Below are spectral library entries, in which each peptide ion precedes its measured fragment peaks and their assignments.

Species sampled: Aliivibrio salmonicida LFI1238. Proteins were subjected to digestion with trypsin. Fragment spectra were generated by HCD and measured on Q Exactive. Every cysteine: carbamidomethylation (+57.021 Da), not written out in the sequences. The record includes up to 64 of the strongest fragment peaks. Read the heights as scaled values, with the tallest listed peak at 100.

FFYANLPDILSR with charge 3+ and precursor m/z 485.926
```text
(102.06,5)
(103.05,5)
(110.07,8)
(116.07,2)
(120.08,100) (imm F)
(129.10,17)
(130.07,3)
(130.09,6)
(136.08,40) (imm Y)
(141.10,3)
(143.12,9)
(147.11,9)
(157.13,3)
(158.09,7) (y1-NH3+)
(159.09,2)
(171.11,4)
(173.13,5) (internal-LS-CO)
(175.12,30) (y1+)
(183.11,5) (internal-LS-H2O)
(185.09,11) (internal-PD-CO)
(185.13,2)
(185.16,8)
(186.09,10) (internal-AN)
(199.18,5) (internal-IL-CO)
(200.14,8) (internal-NL-CO)
(201.12,13) (internal-LS)
(207.11,10) (internal-YA-CO)
(213.09,33) (internal-PD)
(227.18,5) (internal-IL)
(228.13,3) (internal-NL)
(229.12,5) (internal-DI)
(235.11,17) (internal-YA)
(244.17,3)
(245.12,10) (y2-NH3+)
(254.15,2)
(260.20,2)
(262.15,18) (y2+)
(267.15,31) (a2+)
(283.14,7) (internal-FY-CO)
(295.14,29) (b2+)
(311.14,6) (internal-FY)
(326.17,10) (internal-LPD)
(333.16,4)
(335.21,3)
(347.14,12)
(349.15,20) (internal-YAN)
(350.70,23) (y6++)
(358.21,5) (y3-NH3+)
(375.20,4)
(375.23,27) (y3+)
(382.18,2) (internal-FYA)
(401.22,2)
(451.20,5)
(458.21,12) (b3+)
(488.32,47) (y4+)
(529.24,2) (b4+)
(564.28,2)
(598.26,5)
(603.30,2)
(603.35,42) (y5+)
(682.39,2) (y6-H2O+)
(700.40,55) (y6+)
(711.35,4)
(756.37,4) (b6+)
```
Conf.: 0.99

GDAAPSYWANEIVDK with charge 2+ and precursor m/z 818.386
```text
(120.08,3)
(127.05,4)
(129.10,10) (y1-H2O+)
(130.07,3)
(130.09,4) (y1-NH3+)
(136.08,15) (imm Y)
(143.12,2)
(145.06,2) (a2+)
(147.11,9) (y1+)
(157.10,9) (internal-PS-CO)
(159.09,4) (imm W)
(166.09,3)
(167.08,6) (internal-PS-H2O)
(169.13,3)
(173.06,12) (b2+)
(175.12,2)
(185.09,16) (internal-PS)
(197.13,2)
(198.09,3)
(199.07,7)
(202.12,2)
(216.10,13) (a3+)
(223.11,2)
(226.08,5) (b3-H2O+)
(226.12,3)
(244.09,100) (b3+)
(244.13,2) (y2-H2O+)
(244.17,5)
(262.14,16) (y2+)
(269.12,8)
(270.11,16)
(287.13,15) (a4+)
(297.12,2) (b4-H2O+)
(315.13,17) (b4+)
(330.14,11) (internal-PSY-H2O)
(341.15,3)
(348.15,11) (internal-PSY)
(350.15,2) (internal-YW)
(357.18,3) (internal-NEI)
(361.21,12) (y3+)
(365.18,3)
(428.21,3) (internal-ANEI)
(474.29,6) (y4+)
(501.21,2) (internal-WANE)
(506.24,4)
(534.23,4) (internal-PSYW)
(587.26,2)
(603.34,2) (y5+)
(605.27,5) (internal-PSYWA)
(661.32,17) (y11++)
(717.38,9) (y6+)
(788.41,21) (y7+)
(831.33,4)
(848.36,7) (b8+)
(944.42,2)
(958.48,2)
(961.44,4)
(974.49,22) (y8+)
(1080.57,3)
(1098.53,2)
(1137.56,12) (y9+)
(1175.54,3)
(1224.59,12) (y10+)
(1321.64,24) (y11+)
```
Conf.: 0.99